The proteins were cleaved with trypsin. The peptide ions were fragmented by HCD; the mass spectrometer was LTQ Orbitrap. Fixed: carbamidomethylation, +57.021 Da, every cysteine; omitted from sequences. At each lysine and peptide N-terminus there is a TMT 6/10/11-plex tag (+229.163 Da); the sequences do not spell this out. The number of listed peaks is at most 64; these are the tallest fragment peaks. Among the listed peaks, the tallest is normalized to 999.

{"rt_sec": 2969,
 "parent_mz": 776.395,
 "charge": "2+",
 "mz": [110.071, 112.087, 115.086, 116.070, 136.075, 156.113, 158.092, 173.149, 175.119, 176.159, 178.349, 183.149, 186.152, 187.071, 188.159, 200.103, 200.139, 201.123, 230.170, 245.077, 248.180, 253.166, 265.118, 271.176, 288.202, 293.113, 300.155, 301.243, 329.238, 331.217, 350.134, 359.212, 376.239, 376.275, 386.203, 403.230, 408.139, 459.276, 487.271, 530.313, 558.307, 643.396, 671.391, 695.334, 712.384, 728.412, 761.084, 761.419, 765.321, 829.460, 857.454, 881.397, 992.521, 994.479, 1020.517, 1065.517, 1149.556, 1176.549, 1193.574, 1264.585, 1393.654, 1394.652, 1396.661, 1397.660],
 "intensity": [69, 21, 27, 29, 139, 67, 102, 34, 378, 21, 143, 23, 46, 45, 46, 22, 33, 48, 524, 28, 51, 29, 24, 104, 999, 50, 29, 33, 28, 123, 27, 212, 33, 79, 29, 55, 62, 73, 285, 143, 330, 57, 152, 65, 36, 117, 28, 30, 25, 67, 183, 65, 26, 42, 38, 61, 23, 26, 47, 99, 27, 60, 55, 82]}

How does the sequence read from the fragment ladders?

A neutral mass of 1550.775 Da follows from the precursor at m/z 776.395 with charge 2+.

Reading from the C-terminal end, the y series starts at water plus a proton (19.018):
y1 175.119: +156.101 = R
y2 288.202: +113.083 = L/I
y3 403.230: +115.028 = D
y5 695.334: +292.104 = perhaps E + Y (order unknown)
y? 881.397: +186.063 = perhaps W, or A + D, or E + G (order unknown)
y? 994.479: +113.082 = L/I
y? 1065.517: +71.038 = A
y? 1193.574: +128.057 = Q
Intact peptide (MH+) less the final y ion: 358.21 = E with the terminal +229.16

b series, reading in from the N-terminus, initial value a proton (1.007):
b1 359.212: +358.205 = E with the terminal +229.16
b2 487.271: +128.059 = Q
b3 558.307: +71.036 = A
b4 671.391: +113.084 = L/I
b5 728.412: +57.021 = G
b6 857.454: +129.042 = E
b7 1020.517: +163.063 = Y
b8 1149.556: +129.039 = E
b9 1264.585: +115.029 = D
Subtracting water and the last b ion from MH+: 269.19 = perhaps L/I + R (order unknown)

The peptide in the match is EQAIGEYEDLR, at 1550.778 Da by calculation. The steps do not tell L from I, so the letters chosen there are not shown by the ladders.

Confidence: confident, 99%
Assigned peaks: y(1) +R = 175.119, y(2) +L = 288.202, y(3) +D = 403.230, y(5) +YE = 695.334, y(7) +GE = 881.397, y(8) +I = 994.479, y(9) +A = 1065.517, y(10) +Q = 1193.574, b(1) +E = 359.212, b(2) +Q = 487.271, b(3) +A = 558.307, b(4) +I = 671.391, b(5) +G = 728.412, b(6) +E = 857.454, b(7) +Y = 1020.517, b(8) +E = 1149.556, b(9) +D = 1264.585, y(1)-17 = 158.092, y(2)-17 = 271.176, y(3)-17 = 386.203, y(10)-17 = 1176.549, a(1) = 331.217, a(2) = 459.276, a(3) = 530.313, a(4) = 643.396, a(6) = 829.460, a(7) = 992.521, internal GE = 187.071, internal QA = 200.103, internal ED = 245.077, internal EY-28 = 265.118, internal EY = 293.113, internal IGE = 300.155, internal GEY = 350.134, internal YED = 408.139, immonium R-17 = 112.087, immonium Y = 136.075, intact tag = 230.170